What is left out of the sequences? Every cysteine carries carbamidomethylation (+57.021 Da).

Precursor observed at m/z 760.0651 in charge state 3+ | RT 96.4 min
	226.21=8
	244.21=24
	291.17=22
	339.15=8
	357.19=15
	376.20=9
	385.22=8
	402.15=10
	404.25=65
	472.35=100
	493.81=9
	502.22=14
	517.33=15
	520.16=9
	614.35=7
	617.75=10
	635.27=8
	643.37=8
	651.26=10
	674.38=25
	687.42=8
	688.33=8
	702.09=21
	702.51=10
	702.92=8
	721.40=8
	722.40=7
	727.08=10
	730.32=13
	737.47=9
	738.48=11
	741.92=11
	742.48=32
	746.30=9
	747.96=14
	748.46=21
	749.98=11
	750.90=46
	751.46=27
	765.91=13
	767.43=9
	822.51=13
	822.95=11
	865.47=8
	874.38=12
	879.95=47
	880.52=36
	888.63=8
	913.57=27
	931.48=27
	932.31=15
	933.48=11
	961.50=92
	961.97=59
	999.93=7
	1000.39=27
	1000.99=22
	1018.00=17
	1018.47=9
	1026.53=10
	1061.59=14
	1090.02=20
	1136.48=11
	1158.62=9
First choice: VGSLYDLSAASLDGKESIPLSR
Assignment confidence: high, 99%
Modified residues: none | Chemical formula: C99H164N26O35 | Backbone bonds with an ion: 10 of 21 | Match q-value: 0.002 | Protein: Glutathione peroxidase (AB1Y20_016404, A0AB34ICM8) | Protein positions: 49-70 | Neutral mass: 2277.173 Da | Order taken from the database: S8-A10, S11-D13, G14-I18, P19-R22
Peak labels: {"y4": 472.35, "y9++": 493.81, "y12++": 651.26, "y15++": 765.91, "y16++": 822.51, "y17++": 879.95, "y18++": 961.50, "y19++": 1018.00, "y20++": 1061.59, "y21++": 1090.02, "b3": 244.21, "b6": 635.27, "b7": 748.46, "b3-H2O": 226.21, "b4-H2O": 339.15, "b5-H2O": 502.22, "b9-H2O": 888.63, "b20-H2O++": 999.93, "b4 or y3-H2O": 357.19}

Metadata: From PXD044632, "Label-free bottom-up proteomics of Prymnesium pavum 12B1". The origin of the sample is Prymnesium parvum. The digesting enzyme was trypsin. Spectra from Orbitrap Fusion, fragmentation method CID. Fragment tolerance: 0.5 m/z.